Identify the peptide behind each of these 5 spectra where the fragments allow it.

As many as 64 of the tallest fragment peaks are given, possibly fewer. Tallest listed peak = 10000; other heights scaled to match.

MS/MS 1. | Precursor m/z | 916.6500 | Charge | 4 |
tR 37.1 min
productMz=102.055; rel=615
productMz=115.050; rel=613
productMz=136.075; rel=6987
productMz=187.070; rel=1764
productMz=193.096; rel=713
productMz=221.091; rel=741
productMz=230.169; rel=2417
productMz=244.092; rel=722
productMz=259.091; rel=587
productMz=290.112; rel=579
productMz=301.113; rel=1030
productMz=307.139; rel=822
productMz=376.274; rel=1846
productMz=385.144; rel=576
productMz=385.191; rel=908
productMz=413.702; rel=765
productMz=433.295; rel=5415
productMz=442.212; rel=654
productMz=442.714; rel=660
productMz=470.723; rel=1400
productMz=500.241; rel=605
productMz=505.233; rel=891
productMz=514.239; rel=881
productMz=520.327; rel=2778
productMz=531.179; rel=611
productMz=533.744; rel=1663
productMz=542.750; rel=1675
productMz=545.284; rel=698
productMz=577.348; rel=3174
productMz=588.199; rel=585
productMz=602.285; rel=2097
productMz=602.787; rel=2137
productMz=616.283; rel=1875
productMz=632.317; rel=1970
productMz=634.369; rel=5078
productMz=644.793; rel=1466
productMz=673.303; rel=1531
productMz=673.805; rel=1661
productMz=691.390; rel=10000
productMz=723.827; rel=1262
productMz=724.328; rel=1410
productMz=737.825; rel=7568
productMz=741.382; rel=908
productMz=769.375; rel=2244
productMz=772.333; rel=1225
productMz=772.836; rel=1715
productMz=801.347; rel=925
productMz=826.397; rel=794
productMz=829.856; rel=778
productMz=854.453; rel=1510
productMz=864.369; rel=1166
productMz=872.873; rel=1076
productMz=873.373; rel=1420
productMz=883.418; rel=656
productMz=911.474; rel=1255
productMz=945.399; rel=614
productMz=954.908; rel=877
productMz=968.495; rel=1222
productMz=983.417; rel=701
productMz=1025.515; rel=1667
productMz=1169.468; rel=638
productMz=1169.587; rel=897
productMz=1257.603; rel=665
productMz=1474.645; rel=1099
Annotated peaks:
| m/z | ion |
|---|---|
| 376.274 | y1+ +K(+229.16) |
| 433.295 | y2+ +G |
| 520.327 | y3+ +S |
| 577.348 | y4+ +G |
| 634.369 | y5+ +G |
| 691.390 | y6+ +G |
| 854.453 | y7+ +Y |
| 911.474 | y8+ +G |
| 968.495 | y9+ +G |
| 1025.515 | y10+ +G |
| 545.284 | b5+ |
| 632.317 | b6+ +S |
| 769.375 | b7+ +H |
| 385.191 | b7++ |
| 826.397 | b8+ +G |
| 413.702 | b8++ |
| 883.418 | b9+ +G |
| 442.212 | b9++ |
| 470.723 | b10++ +G |
| 514.239 | b11++ +S |
| 542.750 | b12++ +G |
| 616.283 | b13++ +F |
| 644.793 | b14++ +G |
| 673.303 | b15++ +G |
| 1474.645 | b16+ +E |
| 737.825 | b16++ |
| 772.333 | b17++ +S(-18.01) |
| 872.873 | b20++ +GGS |
| 505.233 | b11-H2O++ |
| 533.744 | b12-H2O++ |
| 945.399 | b21-H2O++ |
| 741.382 | a7+ |
| 115.050 | int(GG) |
| 187.070 | int(GE) |
| 193.096 | int(YG-CO) |
| 221.091 | int(YG) |
| 244.092 | int(GGE) |
| 259.091 | int(EE) |
| 301.113 | int(GGGE) |
| 102.055 | imm(E) |
| 136.075 | imm(Y) |
| 230.169 | intact tag |
| 442.714 | b9++ isotope |
| 673.805 | b15++ isotope |
| 772.836 | b17++ isotope |
| 873.373 | b20++ isotope |
Peptide call: (+229.16)-GGSGGSHGGGSGFGGES(-18.01)GGSYGGGEEASGSGGGYGGGSGK(+229.16)
Match probability: 0.80
Alternatives: (+229.16)-GGSGGSHGGGSGFGGESGGS(-18.01)YGGGEEASGSGGGYGGGSGK(+229.16) (confidence 0.05)
The site of the modification is ambiguous.
From protein: Keratin, type I cytoskeletal 9 (KRT9, P35527)
Organism: Homo sapiens

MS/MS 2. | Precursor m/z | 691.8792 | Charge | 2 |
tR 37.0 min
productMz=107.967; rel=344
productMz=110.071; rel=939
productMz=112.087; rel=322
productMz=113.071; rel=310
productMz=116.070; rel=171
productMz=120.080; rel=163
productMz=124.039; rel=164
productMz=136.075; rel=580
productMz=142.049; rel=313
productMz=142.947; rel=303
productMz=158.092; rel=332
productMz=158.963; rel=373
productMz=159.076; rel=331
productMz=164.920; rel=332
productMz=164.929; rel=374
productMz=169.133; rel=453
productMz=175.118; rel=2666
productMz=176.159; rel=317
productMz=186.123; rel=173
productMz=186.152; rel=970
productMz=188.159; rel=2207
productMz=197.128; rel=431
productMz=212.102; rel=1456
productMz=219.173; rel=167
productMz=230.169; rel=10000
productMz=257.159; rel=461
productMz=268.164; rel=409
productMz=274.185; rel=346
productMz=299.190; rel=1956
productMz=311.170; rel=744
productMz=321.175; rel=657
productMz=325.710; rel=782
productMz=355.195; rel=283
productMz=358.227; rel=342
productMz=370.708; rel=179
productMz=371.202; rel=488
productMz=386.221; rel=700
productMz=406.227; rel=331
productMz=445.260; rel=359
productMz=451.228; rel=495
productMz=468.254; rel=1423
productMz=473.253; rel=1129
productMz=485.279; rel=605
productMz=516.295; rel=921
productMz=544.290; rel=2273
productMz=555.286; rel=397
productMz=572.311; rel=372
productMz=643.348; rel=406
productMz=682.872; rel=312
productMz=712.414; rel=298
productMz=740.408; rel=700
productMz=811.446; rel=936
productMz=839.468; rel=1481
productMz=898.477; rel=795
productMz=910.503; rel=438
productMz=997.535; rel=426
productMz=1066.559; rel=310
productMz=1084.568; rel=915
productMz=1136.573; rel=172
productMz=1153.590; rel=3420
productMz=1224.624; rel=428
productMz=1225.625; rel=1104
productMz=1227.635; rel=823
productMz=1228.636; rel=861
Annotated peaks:
| m/z | ion |
|---|---|
| 175.118 | y1+ +R |
| 274.185 | y2+ +V |
| 485.279 | y4+ +PN |
| 572.311 | y5+ +S |
| 643.348 | y6+ +A |
| 839.468 | y8+ +PV |
| 910.503 | y9+ +A |
| 997.535 | y10+ +S |
| 1084.568 | y11+ +S |
| 299.190 | b1+ +(+229.16)-S(-18.01) |
| 386.221 | b2+ +S |
| 473.253 | b3+ +S |
| 544.290 | b4+ +A |
| 740.408 | b6+ +PV |
| 811.446 | b7+ +A |
| 898.477 | b8+ +S |
| 158.092 | y1-NH3+ |
| 257.159 | y2-NH3+ |
| 371.202 | y3-NH3+ |
| 468.254 | y4-NH3+ |
| 555.286 | y5-NH3+ |
| 1066.559 | y11-H2O+ |
| 358.227 | a2+ |
| 445.260 | a3+ |
| 516.295 | a4+ |
| 712.414 | a6+ |
| 682.872 | precursor-H2O++ |
| 268.164 | int(APV) |
| 311.170 | int(PNV) |
| 355.195 | int(SAPV) |
| 112.087 | imm(R-NH3) |
| 230.169 | intact tag |
Peptide call: (+229.16)-S(-18.01)SSAPVASPNVR
Match probability: 0.90
Chemical formula: C56[13C]4H100N17[15N]O19
Monoisotopic mass: 1381.7517 Da
Precursor error: -5.7 ppm
Residues whose order the peaks leave open: P5-V6, P9-N10

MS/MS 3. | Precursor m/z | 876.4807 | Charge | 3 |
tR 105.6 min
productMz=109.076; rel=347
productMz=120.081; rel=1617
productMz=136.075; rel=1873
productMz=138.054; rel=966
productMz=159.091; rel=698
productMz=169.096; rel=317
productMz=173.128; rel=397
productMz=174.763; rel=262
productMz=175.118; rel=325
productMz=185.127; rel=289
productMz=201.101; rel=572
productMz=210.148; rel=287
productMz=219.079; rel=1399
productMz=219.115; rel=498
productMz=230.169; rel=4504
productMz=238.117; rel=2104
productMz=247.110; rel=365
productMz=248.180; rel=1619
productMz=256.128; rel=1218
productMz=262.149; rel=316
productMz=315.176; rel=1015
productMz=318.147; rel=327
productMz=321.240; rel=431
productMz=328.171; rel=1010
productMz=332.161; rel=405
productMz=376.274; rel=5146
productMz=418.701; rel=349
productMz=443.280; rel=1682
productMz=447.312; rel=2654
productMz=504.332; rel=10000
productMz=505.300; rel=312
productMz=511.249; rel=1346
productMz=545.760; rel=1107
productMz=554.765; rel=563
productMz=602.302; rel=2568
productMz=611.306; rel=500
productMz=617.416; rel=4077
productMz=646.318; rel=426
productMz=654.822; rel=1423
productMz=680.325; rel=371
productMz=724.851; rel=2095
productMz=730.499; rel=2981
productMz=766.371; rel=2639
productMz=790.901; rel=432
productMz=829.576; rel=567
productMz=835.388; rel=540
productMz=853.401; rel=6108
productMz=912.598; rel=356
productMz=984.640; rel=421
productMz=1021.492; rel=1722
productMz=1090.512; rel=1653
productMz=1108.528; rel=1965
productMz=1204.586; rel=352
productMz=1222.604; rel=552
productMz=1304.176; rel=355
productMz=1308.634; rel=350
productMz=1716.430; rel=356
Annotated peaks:
| m/z | ion |
|---|---|
| 376.274 | y1+ +K(+229.16) |
| 447.312 | y2+ +A |
| 504.332 | y3+ +G |
| 617.416 | y4+ +L |
| 730.499 | y5+ +L |
| 443.280 | b2+ +(+229.16)-NV |
| 766.371 | b4+ +C(+57.02)Y |
| 853.401 | b5+ +S |
| 1021.492 | b7+ +PA |
| 1108.528 | b8+ +S |
| 1308.634 | b10+ +IS |
| 912.598 | y7-CH4SO+ |
| 835.388 | b5-H2O+ |
| 1090.512 | b8-H2O+ |
| 1204.586 | b9-NH3+ |
| 169.096 | int(PA) |
| 185.127 | int(AL) |
| 219.079 | int(AM(+15.99)) |
| 219.115 | int(M(+15.99)V-CO) |
| 238.117 | int(SPA-H2O) |
| 247.110 | int(M(+15.99)V) |
| 256.128 | int(SPA) |
| 318.147 | int(AM(+15.99)V) |
| 332.161 | int(LAM(+15.99)) |
| 136.075 | imm(Y) |
| 230.169 | intact tag |
Peptide call: (+229.16)-NVC(+57.02)YSPASISSALAM(+15.99)VLLGAK(+229.16) picked at isotope +1
Match probability: 0.99
Chemical formula: C110[13C]8H198N26[15N]2O34S2
Monoisotopic mass: 2625.4276 Da
From protein: Leukocyte elastase inhibitor (Serpinb9, O08797)
Organism: Mus musculus
Residues whose order the peaks leave open: N1-V2, C3-Y4, P6-A7, I9-S10, S11-V16

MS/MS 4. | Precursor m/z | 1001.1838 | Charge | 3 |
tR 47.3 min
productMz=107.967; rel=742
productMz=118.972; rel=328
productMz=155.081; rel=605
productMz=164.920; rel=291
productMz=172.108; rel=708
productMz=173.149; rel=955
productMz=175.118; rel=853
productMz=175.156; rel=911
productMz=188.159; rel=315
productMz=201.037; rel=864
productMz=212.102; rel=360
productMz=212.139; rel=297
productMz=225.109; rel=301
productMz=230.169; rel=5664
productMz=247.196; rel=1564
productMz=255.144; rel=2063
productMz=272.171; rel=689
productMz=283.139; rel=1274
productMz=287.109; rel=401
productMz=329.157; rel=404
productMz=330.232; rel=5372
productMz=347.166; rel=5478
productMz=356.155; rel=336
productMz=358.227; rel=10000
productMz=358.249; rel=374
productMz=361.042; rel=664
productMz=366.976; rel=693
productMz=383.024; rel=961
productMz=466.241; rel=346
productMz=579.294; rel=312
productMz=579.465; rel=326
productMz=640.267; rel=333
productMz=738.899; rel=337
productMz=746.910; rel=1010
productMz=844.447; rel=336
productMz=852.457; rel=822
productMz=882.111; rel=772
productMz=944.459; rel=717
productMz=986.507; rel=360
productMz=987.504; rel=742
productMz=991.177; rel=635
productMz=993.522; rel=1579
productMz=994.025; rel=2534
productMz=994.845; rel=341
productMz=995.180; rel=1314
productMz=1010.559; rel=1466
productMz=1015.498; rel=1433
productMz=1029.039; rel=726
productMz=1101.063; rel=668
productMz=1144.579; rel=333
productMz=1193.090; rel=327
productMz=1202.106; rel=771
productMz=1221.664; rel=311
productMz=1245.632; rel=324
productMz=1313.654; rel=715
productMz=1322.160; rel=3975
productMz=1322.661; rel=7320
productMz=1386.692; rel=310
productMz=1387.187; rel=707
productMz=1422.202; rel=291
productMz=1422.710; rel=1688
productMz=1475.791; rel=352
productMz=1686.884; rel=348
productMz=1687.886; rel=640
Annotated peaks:
| m/z | ion |
|---|---|
| 175.118 | y1+ +R |
| 272.171 | y2+ +P |
| 1010.559 | y10+ |
| 746.910 | y15++ |
| 852.457 | y17++ +PN |
| 993.522 | y20++ +PGQ |
| 1029.039 | y21++ +A |
| 1101.063 | y23++ +GS |
| 1144.579 | y24++ +S |
| 1322.160 | y28++ |
| 358.227 | b1+ +(+229.16)-Q |
| 944.459 | b8+ |
| 1015.498 | b9+ +A |
| 255.144 | y2-NH3+ |
| 1475.791 | y15-NH3+ |
| 1686.884 | y17-NH3+ |
| 1193.090 | y25-NH3++ |
| 1313.654 | y28-NH3++ |
| 330.232 | a1+ |
| 987.504 | a9+ |
| 994.845 | precursor-H2O+++ |
| 995.180 | precursor-NH3+++ |
| 155.081 | int(PG) |
| 212.102 | int(PN) |
| 283.139 | int(PGQ) |
| 356.155 | int(PGSN) |
| 230.169 | intact tag |
| 994.025 | y20++ isotope |
| 1322.661 | y28++ isotope |
| 1687.886 | y17-NH3+ isotope |
Peptide call: (+229.16)-QPGSNSGSAPGQPNPGTARPTLSSGPVPR picked at isotope +1
Match probability: 0.90
Chemical formula: C123[13C]4H207N40[15N]O43
Monoisotopic mass: 2999.5376 Da
From protein: Protein SPT2 homolog (Spty2d1, Q68FG3)
Organism: Mus musculus
Residues whose order the peaks leave open: P2-N5, G7-S8, P10-Q12, P13-N14, P15-R19, P20-V27

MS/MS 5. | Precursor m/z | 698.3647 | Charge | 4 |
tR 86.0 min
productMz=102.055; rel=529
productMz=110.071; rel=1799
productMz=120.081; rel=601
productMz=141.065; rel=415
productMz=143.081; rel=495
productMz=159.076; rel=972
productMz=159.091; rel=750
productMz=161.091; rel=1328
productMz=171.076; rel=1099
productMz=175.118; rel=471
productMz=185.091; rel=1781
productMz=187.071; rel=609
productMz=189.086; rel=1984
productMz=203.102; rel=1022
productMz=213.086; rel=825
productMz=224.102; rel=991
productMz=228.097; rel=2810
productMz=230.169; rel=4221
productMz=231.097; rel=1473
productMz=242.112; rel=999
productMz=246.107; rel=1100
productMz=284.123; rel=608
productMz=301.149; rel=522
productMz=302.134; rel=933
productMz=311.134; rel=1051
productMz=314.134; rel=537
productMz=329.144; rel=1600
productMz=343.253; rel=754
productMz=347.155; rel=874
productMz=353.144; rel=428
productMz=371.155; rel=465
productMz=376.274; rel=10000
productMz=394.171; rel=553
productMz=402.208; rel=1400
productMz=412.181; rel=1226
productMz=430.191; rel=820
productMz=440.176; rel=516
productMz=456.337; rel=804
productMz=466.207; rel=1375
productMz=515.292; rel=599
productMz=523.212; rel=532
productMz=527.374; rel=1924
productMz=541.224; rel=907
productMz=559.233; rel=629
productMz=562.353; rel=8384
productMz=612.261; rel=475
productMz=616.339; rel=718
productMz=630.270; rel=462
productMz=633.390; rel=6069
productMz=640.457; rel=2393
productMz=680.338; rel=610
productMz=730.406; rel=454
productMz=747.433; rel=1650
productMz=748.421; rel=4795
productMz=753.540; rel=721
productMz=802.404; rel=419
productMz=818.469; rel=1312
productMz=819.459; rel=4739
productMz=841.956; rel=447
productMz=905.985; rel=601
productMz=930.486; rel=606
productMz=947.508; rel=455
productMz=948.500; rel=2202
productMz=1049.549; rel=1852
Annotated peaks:
| m/z | ion |
|---|---|
| 175.118 | y1+ +R |
| 466.207 | y4+ +GM(+15.99)S |
| 680.338 | y6+ +TL |
| 343.253 | b1+ +(+229.16)-L |
| 456.337 | b2+ +I |
| 527.374 | b3+ +A |
| 640.457 | b4+ +L |
| 753.540 | b5+ +L |
| 841.956 | b14++ |
| 905.985 | b15++ +Q |
| 402.208 | y4-CH4SO+ |
| 515.292 | y5-CH4SO+ |
| 616.339 | y6-CH4SO+ |
| 802.404 | y8-CH4SO+ |
| 102.055 | imm(E) |
| 110.071 | imm(H) |
| 120.081 | imm(F) |
| 230.169 | intact tag |
Peptide call: (+229.16)-LIALLAN(+0.98)GEFHSGEQLGETLGM(+15.99)SR picked at isotope +1
Match probability: 0.65
Alternatives: (+229.16)-LIALLANGEFHSGEQLGETLGM(+15.99)SR picked at isotope +2 (confidence 0.15)
The extra dalton could be deamidation or an isotope peak.

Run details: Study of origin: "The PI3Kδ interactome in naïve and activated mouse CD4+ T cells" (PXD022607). Organism of origin: Mus musculus. Recorded for this sample: material: CD4+ T cell blasts; extract: streptavidin affinity purification; mixed: p110δ-AviTag vs control pull-down, unstimulated vs TCR-stimulated. Proteins were digested with trypsin. Run on Q Exactive Plus, fragmented with HCD.